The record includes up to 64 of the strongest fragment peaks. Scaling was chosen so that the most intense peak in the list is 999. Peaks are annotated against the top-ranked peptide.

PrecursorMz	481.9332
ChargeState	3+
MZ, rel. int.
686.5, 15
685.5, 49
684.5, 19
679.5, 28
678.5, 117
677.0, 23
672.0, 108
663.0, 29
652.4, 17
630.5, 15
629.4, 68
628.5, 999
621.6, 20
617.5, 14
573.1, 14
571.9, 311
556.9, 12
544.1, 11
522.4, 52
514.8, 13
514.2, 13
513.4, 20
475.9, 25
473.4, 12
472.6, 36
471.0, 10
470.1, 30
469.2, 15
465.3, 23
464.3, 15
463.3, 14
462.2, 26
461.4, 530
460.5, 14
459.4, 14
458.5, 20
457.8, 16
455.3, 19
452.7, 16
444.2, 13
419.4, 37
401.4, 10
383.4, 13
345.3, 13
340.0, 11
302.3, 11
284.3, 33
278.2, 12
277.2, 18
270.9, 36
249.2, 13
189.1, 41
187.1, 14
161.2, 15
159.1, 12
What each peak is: y9 2+ = 522.4; y10 2+ = 571.9; y11 2+ = 628.5; y11 3+ = 419.4; y12 2+ = 672.0; b2 = 189.1; y12-H2O 2+ = 663.0; b3-H2O = 284.3
ID: TSIVEHFGEALLK
Probability: 99%
Modifications: none
Molecular formula: C66H106N16O20
Calculated monoisotopic mass: 1442.7769 Da
Share of listed intensity explained: 52%
Observed mass: 1442.778 Da
Order not shown by the fragments: E5-K13

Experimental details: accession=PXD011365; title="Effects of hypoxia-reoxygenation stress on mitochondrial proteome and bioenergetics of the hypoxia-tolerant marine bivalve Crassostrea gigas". The biological material was derived from Magallana gigas. Sample conditions: material: gill mitochondria; extract: phosphoprotein-enriched mitochondrial proteins. Protease: trypsin. The fragment scans are low resolution (about ±0.5 m/z).